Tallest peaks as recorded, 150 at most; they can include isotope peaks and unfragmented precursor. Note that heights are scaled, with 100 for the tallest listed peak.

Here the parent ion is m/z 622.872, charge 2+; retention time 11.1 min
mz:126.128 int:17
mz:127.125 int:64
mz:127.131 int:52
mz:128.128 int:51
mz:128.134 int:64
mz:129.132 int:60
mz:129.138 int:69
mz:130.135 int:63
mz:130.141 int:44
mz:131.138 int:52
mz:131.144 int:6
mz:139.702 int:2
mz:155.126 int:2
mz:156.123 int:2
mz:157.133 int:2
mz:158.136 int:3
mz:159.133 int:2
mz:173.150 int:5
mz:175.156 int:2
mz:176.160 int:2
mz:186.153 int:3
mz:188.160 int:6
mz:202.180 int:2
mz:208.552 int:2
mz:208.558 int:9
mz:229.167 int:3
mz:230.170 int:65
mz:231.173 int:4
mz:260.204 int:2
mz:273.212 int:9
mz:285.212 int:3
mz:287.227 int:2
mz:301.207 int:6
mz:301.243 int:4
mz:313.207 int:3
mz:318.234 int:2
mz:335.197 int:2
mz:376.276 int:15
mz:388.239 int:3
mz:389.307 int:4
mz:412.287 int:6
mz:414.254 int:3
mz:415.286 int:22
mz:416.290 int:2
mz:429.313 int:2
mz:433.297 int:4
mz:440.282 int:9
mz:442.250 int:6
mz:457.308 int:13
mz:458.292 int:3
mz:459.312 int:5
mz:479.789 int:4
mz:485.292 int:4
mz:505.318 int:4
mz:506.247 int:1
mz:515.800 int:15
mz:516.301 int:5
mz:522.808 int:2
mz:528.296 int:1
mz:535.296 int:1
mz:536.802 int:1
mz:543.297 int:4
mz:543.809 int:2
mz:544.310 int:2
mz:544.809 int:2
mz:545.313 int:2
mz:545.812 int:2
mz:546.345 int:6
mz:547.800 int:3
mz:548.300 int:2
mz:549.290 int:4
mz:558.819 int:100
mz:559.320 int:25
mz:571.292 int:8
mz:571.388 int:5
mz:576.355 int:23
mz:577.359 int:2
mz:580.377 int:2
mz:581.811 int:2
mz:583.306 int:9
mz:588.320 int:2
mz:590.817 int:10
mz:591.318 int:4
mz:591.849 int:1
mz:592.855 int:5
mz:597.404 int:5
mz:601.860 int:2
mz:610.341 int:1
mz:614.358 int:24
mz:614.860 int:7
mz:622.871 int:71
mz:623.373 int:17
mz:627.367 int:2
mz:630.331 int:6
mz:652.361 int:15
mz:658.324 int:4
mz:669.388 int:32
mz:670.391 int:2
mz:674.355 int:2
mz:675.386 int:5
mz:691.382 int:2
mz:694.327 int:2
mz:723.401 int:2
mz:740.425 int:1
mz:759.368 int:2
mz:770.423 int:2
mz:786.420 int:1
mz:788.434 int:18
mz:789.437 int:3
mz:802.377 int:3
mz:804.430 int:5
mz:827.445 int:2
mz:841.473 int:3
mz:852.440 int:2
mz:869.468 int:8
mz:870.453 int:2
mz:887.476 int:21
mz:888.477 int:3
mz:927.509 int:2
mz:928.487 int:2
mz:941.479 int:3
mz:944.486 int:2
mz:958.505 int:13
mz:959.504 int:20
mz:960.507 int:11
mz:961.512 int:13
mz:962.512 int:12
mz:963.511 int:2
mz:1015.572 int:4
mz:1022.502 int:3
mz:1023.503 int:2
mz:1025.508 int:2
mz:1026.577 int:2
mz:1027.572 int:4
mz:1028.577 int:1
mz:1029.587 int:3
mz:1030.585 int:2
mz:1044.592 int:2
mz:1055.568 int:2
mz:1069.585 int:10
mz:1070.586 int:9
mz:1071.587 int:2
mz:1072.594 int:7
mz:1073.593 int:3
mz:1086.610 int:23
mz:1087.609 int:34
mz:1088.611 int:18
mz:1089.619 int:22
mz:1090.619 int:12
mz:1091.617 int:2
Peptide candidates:
  (+229.16)-ARPDAEK(+229.16): very strong, 99%
Molecular formula: C48[13C]8H95N13[15N]2O16; Monoisotopic mass: 1243.7290 Da; Matched intensity: 58%; Bonds covered: 6 of 6; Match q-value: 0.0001; Taxon: Homo sapiens; Precursor neutral mass: 1243.729 Da; Order not shown by the fragments: none
Fragment ions: [(376.276, "y1+ +K(+229.16)"), (505.318, "y2+ +E"), (576.355, "y3+ +A"), (691.382, "y4+ +D"), (788.434, "y5+ +P"), (301.207, "b1+ +(+229.16)-A"), (457.308, "b2+ +R"), (669.388, "b4+ +PD"), (335.197, "b4++"), (740.425, "b5+ +A"), (869.468, "b6+ +E"), (674.355, "y4-NH3+"), (770.423, "y5-H2O+"), (927.509, "y6-NH3+"), (440.282, "b2-NH3+"), (652.361, "b4-NH3+"), (723.401, "b5-NH3+"), (852.440, "b6-NH3+"), (273.212, "a1+"), (429.313, "a2+"), (841.473, "a6+"), (614.358, "precursor-NH3++"), (622.871, "precursor++"), (230.170, "tag ion"), (126.128, "tag reporter"), (127.125, "tag reporter"), (127.131, "tag reporter"), (128.128, "tag reporter"), (128.134, "tag reporter"), (129.132, "tag reporter"), (129.138, "tag reporter"), (130.135, "tag reporter"), (130.141, "tag reporter"), (131.138, "tag reporter"), (131.144, "tag reporter"), (231.173, "tag ion 13C"), (577.359, "y3+ 13C"), (614.860, "precursor-NH3++ 13C"), (623.373, "precursor++ 13C"), (670.391, "b4+ 13C"), (789.437, "y5+ 13C")]

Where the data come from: Organism: Homo sapiens. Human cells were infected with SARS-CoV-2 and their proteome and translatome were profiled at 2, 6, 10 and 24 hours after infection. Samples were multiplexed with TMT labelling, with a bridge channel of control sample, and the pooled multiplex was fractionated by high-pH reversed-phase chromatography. Recorded for this sample: run type: fraction series; material: cells; fraction: 3. Enzymatic digestion was performed using trypsin. Instrument: Q Exactive HF; fragmentation: HCD.